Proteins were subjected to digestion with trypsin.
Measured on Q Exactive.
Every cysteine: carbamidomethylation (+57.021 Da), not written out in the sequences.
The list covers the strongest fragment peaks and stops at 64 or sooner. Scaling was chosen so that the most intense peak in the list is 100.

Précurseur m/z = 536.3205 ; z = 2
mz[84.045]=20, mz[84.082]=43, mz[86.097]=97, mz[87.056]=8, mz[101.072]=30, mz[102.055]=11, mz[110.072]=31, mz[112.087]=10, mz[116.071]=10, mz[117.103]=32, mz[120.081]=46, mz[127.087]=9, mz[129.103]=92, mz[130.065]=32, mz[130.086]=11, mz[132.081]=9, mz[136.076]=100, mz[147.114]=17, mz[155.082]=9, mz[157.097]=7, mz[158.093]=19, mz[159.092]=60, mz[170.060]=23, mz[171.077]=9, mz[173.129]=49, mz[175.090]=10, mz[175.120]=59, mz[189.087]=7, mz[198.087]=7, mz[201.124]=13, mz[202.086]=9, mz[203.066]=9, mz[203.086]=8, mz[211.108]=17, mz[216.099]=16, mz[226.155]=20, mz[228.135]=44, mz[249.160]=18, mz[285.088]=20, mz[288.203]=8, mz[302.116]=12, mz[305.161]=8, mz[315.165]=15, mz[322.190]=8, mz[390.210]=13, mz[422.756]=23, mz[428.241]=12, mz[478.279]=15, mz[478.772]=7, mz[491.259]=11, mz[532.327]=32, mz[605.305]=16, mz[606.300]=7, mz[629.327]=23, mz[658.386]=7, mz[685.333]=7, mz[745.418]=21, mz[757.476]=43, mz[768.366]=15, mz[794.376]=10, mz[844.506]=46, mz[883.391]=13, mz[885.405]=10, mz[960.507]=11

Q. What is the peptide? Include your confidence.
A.
1) VQSPKPLFR | 98%

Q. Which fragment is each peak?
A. 84.05 Q-NH3 immonium; 84.08 K-NH3 immonium; 86.10 L/I immonium; 101.07 Q immonium; 112.09 R-NH3 immonium; 120.08 F immonium; 158.09 y1-NH3; 175.12 y1; 211.11 b2-NH3; 228.14 b2; 305.16 y2-NH3; 315.17 b3; 322.19 y2; 422.76 y7++; 478.28 y8-NH3++; 532.33 y4; 757.48 y6; 844.51 y7

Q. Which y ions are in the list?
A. y1, y2, y4, y6 and y7.

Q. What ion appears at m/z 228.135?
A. Peak m/z 228.135 -> b2: the first 2 residues (VQ), charge 1+.

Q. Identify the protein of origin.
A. Prenylcysteine oxidase 1-like (Pcyox1l, Q8C7K6), residues 397 to 405.